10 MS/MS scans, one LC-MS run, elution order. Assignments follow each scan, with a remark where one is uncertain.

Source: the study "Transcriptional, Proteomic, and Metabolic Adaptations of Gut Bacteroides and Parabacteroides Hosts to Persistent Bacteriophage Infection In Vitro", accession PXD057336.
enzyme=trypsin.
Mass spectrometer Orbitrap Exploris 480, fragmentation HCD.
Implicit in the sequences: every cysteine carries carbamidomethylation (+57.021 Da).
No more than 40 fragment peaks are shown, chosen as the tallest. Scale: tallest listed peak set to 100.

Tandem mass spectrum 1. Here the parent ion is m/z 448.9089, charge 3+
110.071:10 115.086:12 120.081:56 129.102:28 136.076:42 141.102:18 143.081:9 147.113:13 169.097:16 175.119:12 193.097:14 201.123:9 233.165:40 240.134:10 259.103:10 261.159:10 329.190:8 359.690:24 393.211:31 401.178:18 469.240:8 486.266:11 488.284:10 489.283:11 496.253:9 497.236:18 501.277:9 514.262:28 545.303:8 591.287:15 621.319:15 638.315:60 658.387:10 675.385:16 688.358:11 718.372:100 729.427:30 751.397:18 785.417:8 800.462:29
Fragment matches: y1 +K = 147.113 | y7 = 621.319 | y8 +P = 718.372 | y8++ = 359.690 | b2 +AA = 143.081 | b5 +SGN = 401.178 | b6 +I = 514.262 | y1-H2O = 129.102 | y2-NH3 = 201.123 | b6-H2O = 496.253 | b6-NH3 = 497.236 | a2 = 115.086 | a6 = 486.266 | int(SGN) = 259.103
Proposed peptide: AASGNIIPSSTGAAK
Assignment confidence: high, 90%

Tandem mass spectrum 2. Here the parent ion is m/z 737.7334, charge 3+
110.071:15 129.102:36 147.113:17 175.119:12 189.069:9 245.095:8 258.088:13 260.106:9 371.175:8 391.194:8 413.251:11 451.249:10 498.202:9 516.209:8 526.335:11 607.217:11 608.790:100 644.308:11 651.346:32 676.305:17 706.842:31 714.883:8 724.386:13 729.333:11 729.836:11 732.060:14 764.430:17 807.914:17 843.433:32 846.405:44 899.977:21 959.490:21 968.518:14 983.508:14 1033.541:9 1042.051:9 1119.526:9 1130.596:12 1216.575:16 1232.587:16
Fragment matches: y1 +K = 147.113 | y6 = 651.346 | y7 +I = 764.430 | y8++ +H = 451.249 | y10 +TQ = 1130.596 | y14++ = 714.883 | y16++ +GE = 807.914 | y17++ +A = 843.433 | y18++ +I = 899.977 | y21++ +ANV = 1042.051 | b4 = 413.251 | b5 +I = 526.335 | b11 = 968.518 | b15++ = 724.386 | b20++ = 983.508 | y1-H2O = 129.102 | y21-NH3++ = 1033.541 | precursor-NH3+++ = 732.060 | immonium H = 110.071
Proposed peptide: KANVIAGEAGGITQHIGAYNVK
Assignment confidence: very high, 99%
Looks chimeric with: MGAPCIGINDSGGAR, 2+, precursor 738.34. Ions: y1 = 175.119 | b2 = 189.069 | b3 = 260.106 | y7 = 676.305 | y9 = 846.405 | y10 = 959.490 | y11 = 1119.526 | y12 = 1216.575

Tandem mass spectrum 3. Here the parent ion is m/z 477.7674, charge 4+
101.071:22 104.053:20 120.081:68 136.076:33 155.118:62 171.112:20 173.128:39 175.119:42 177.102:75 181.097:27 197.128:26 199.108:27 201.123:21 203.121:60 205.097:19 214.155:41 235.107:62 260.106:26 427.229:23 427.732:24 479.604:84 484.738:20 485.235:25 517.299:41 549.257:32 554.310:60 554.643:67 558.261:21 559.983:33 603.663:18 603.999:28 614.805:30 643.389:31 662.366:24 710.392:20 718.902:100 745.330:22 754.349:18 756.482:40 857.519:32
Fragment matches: y1 +R = 175.119 | y12++ = 718.902 | y12+++ = 479.604 | y13+++ +L = 517.299 | y14+++ +Q = 559.983 | y15+++ +M = 603.663 | y12-NH3++ = 710.392 | a2 = 203.121 | immonium Q = 101.071 | immonium M = 104.053 | y15+++ M+1 = 603.999
Proposed peptide: VMQLPAERPALEEIRR
Assignment confidence: high, 90%

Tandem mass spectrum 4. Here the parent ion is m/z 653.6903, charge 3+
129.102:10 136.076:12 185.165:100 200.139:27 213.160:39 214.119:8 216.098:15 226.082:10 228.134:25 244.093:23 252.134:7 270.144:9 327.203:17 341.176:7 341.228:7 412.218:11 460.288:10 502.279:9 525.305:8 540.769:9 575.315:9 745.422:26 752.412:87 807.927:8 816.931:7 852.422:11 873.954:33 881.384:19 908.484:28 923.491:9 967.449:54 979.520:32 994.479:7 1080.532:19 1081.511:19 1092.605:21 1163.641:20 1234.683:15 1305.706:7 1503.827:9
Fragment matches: y4 = 460.288 | y5 +D = 575.315 | y7 +GI = 745.422 | y8 +Y = 908.484 | y9 +A = 979.520 | y10 +L = 1092.605 | y11 +A = 1163.641 | y12 +A = 1234.683 | y13 +A = 1305.706 | y15 +PT = 1503.827 | y15++ = 752.412 | y16++ +E = 816.931 | y17++ +N = 873.954 | y18++ +V = 923.491 | b2 +IV = 213.160 | b3 +N = 327.203 | y1-H2O = 129.102 | y16-H2O++ = 807.927 | a2 = 185.165 | int(KA) = 200.139 | int(VN) = 214.119 | int(NE-CO) = 216.098 | int(NE-H2O) = 226.082 | int(NE) = 244.093 | int(PTA-H2O) = 252.134 | int(PTA) = 270.144 | int(PTAAA) = 412.218 | int(PTAAAL) = 525.305 | immonium Y = 136.076
Proposed peptide: IVNEPTAAALAYGIDKANK
Assignment confidence: very high, 99%

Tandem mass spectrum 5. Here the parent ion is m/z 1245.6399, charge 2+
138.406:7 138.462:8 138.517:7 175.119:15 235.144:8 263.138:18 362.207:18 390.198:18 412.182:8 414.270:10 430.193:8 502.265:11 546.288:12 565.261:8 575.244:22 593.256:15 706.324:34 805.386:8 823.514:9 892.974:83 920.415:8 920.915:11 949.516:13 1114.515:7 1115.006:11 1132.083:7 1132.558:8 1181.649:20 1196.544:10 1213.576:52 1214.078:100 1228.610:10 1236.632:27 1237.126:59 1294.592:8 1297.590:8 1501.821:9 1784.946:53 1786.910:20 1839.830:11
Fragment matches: y1 +R = 175.119 | y7 = 823.514 | y13 = 1501.821 | y16 +PGE = 1784.946 | y16++ = 892.974 | y17++ +I = 949.516 | b4 = 430.193 | b5 +Y = 593.256 | b12 = 1297.590 | b4-H2O = 412.182 | b5-H2O = 575.244 | a5 = 565.261 | precursor-H2O++ = 1236.632 | precursor-NH3++ = 1237.126
Proposed peptide: EVNSYIPGEGHNLQEHSIVLVR
Assignment confidence: high, 90%
Looks chimeric with: YVVMSAPSKDDTPM(+15.99)FVCGVNEK, 2+, precursor 1245.57. Ions: b2 = 263.138 | b3 = 362.207 | y3 = 390.198 | y5 = 546.288 | y7 = 805.386 | y10 = 1196.544 | b12 = 1294.592 | y16 = 1839.830

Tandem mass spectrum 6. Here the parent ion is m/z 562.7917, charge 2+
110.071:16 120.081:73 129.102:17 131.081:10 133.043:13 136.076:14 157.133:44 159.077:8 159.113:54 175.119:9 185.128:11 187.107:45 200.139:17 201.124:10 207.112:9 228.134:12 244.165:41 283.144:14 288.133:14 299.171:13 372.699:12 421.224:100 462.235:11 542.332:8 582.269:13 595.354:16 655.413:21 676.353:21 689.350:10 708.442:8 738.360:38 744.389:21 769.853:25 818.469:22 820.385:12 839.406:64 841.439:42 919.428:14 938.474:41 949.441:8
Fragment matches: y1 +R = 175.119 | y4 +EMF = 582.269 | y6 +GV = 738.360 | y7 +T = 839.406 | y8 +V = 938.474 | b2 +SV = 187.107 | a2 = 159.113 | immonium F = 120.081
Proposed peptide: SVVTGVEMFR
Assignment confidence: very high, 99%

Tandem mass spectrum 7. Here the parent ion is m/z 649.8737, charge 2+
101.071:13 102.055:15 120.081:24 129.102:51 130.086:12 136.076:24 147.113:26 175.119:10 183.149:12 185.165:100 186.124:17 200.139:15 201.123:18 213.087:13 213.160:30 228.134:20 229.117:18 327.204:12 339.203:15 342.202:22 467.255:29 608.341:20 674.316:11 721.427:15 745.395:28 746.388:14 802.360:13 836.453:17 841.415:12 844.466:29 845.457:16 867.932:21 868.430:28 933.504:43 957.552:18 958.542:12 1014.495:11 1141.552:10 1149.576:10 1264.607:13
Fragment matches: y1 +R = 175.119 | y7 = 745.395 | y8 +V = 844.466 | y9 +L = 957.552 | b2 +ID = 229.117 | b3 +I = 342.202 | b8-NH3 = 836.453 | a2 = 201.123
Proposed peptide: IDILVNNAGITR
Assignment confidence: high, 90%
Looks chimeric with: VINLDKDSEPDIYNAIK, 3+, precursor 649.67. Ions: y1 = 147.113 | b2 = 213.160 | b3 = 327.204 | y5 = 608.341 | y6 = 721.427 | y8 = 933.504 | y10 = 1149.576 | y11 = 1264.607

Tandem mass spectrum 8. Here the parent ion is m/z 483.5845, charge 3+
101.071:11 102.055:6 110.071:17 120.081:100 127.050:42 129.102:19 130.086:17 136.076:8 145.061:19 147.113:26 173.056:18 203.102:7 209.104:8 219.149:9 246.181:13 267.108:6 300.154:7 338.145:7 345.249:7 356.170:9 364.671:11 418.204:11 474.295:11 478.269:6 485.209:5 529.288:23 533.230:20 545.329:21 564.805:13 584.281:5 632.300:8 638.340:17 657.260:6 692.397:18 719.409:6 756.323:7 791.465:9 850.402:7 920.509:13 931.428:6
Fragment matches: y4 = 418.204 | y5 +D = 533.230 | y6 +V = 632.300 | y8 +AF = 850.402 | b2 +TT = 203.102 | b3 +P = 300.154 | immonium E = 102.055 | immonium F = 120.081
Proposed peptide: TTPSIVAFVDGGER
Assignment confidence: high, 90%
Looks chimeric with: GDFAHEVFAEVVK, 3+, precursor 483.25. Ions: y1 = 147.113 | b2 = 173.056 | y2 = 246.181 | y3 = 345.249 | y5 = 545.329 | b6 = 657.260 | y6 = 692.397 | y7 = 791.465 | y8 = 920.509

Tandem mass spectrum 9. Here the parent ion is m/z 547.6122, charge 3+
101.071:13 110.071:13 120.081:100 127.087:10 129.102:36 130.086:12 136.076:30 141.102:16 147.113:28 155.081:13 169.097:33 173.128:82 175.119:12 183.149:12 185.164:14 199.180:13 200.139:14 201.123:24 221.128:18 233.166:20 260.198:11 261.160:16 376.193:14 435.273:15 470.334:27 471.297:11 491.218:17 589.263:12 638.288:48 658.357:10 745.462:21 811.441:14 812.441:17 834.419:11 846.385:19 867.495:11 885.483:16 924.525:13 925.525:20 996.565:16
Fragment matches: y1 +K = 147.113 | y2 +L = 260.198 | y4 +PI = 470.334 | y6 +FQ = 745.462 | y1-H2O = 129.102 | y1-NH3 = 130.086 | immonium Q = 101.071 | immonium F = 120.081 | immonium Y = 136.076
Proposed peptide: TSNYDTDVFQPILK
Assignment confidence: moderate, 80%
Other contenders: TSNYDTDVFQPIIK - very low, 10%
These differ only by I and L, which have the same mass.

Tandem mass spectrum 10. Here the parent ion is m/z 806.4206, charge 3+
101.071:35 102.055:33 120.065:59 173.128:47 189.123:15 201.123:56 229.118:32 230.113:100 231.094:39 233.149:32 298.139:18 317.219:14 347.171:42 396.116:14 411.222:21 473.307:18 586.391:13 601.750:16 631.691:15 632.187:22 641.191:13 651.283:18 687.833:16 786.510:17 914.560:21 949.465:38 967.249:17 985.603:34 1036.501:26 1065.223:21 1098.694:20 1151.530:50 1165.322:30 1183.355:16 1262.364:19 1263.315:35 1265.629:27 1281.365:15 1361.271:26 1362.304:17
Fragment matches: y3 +GLK = 317.219 | y5 +GV = 473.307 | y6 +I = 586.391 | y8 +SI = 786.510 | y9 +Q = 914.560 | y10 +A = 985.603 | y11 +L = 1098.694 | immonium Q = 101.071
Proposed peptide: TNDNAGDGTTTATVLAQSIIGVGLK
Assignment confidence: high, 90%
Looks chimeric with: FAQIDSPESGIMTSK, 2+, precursor 805.89. Ions: b3 = 347.171 | y9 = 949.465 | y10 = 1036.501 | y11 = 1151.530